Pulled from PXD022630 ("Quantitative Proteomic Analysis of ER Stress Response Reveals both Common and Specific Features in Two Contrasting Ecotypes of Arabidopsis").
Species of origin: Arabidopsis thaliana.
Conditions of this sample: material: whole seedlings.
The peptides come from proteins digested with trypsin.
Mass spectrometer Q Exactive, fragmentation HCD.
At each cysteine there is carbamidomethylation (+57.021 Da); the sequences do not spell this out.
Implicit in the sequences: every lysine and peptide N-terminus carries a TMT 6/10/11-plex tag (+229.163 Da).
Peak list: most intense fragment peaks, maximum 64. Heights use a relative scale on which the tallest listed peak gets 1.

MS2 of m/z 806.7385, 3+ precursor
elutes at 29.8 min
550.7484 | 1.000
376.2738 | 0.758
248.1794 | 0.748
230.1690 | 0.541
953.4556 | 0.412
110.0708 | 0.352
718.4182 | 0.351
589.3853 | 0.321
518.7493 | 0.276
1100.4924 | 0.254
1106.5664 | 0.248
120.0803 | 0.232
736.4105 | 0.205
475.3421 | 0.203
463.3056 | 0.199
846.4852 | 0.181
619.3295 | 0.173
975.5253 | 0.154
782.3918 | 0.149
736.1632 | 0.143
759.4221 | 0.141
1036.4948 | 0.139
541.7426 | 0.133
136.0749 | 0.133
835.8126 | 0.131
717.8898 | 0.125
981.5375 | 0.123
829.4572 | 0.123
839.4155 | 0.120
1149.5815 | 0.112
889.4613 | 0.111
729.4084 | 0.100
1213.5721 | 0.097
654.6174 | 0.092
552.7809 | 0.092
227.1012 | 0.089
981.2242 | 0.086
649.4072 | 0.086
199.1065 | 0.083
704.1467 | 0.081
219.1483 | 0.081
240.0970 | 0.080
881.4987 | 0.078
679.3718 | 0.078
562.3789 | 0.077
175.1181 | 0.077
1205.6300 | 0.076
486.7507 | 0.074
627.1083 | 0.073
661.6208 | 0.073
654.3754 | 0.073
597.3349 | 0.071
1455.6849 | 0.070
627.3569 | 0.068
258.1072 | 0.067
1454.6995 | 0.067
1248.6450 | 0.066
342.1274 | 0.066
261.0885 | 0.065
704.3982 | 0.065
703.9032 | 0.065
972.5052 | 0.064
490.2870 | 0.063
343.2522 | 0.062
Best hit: LM(ox)EYGNM(ox)LVMEQENVK, confident, 99%
Explained intensity: 42% | Bond coverage: 14 of 15 | Residues the ladder does not order: Q12-E13
Peak assignments: 376.2738 (y1), 230.1690 (whole tag), 953.4556 (b6), 589.3853 (y3), 1100.4924 (b7), 1106.5664 (y7), 475.3421 (y2), 846.4852 (y5), 619.3295 (b3), 975.5253 (y6), 782.3918 (b4), 1036.4948 (b7-CH4SO), 136.0749 (immonium Y), 829.4572 (y5-NH3), 839.4155 (b5), 1149.5815 (b8-CH4SO), 889.4613 (b6-CH4SO), 1213.5721 (b8), 1205.6300 (y8), 1248.6450 (b9-CH4SO), 490.2870 (b2), 343.2522 (b1)